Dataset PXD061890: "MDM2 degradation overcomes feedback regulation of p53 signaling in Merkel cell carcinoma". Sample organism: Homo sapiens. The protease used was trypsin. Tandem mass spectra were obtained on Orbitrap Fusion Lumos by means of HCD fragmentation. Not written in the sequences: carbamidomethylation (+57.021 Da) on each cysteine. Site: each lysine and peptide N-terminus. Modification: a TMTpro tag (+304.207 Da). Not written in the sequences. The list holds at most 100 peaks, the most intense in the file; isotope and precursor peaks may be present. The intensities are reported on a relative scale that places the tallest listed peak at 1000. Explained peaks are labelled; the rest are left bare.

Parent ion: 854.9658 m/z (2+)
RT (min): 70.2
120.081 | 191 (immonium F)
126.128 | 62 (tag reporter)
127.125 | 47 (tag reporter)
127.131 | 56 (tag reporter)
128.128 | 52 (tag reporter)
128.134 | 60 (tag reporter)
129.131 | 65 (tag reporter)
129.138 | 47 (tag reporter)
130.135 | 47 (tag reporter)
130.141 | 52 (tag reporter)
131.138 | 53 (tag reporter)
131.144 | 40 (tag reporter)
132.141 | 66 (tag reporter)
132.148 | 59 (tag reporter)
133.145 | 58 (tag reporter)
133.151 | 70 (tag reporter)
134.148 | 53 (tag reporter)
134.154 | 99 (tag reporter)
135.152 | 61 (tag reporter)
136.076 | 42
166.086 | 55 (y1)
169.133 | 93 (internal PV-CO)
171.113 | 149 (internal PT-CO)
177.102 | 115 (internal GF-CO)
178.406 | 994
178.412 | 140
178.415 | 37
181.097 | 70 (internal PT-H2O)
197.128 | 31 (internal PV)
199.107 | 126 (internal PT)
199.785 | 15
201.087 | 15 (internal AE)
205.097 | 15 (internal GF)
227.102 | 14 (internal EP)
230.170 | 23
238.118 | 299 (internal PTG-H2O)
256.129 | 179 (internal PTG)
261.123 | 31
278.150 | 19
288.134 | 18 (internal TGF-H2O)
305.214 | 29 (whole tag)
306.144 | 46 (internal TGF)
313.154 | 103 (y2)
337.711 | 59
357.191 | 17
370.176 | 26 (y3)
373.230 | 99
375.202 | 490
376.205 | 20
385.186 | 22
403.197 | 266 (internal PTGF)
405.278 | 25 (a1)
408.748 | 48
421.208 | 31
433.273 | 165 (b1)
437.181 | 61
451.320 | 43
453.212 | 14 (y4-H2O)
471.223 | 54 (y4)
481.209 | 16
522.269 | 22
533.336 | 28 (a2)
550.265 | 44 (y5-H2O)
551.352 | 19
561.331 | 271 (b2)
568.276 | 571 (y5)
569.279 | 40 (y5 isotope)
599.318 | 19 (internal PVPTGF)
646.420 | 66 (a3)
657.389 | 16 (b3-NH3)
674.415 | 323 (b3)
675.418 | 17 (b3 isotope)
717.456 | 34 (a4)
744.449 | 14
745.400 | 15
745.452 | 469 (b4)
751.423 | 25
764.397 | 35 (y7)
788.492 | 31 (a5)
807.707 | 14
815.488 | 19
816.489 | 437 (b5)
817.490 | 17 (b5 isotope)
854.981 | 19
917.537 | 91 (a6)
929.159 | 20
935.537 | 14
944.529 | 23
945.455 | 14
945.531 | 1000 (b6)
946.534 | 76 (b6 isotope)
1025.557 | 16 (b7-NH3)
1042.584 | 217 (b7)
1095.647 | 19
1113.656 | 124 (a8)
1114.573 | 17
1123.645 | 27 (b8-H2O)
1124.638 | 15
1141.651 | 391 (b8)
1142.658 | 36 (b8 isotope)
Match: QQLAAEPVPTGFF (prob. 99%)
Modifications: only the fixed ones | Monoisotopic mass: 1707.9157 Da | Mass error: +0.8 ppm | Backbone bonds with an ion: 12 of 12 | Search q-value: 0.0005 | Protein: WD repeat-containing protein 41 (WDR41, Q9HAD4) | Organism: Homo sapiens | Neutral mass: 1707.917 Da | Termini: one end was not made by the enzyme | Order taken from the database: none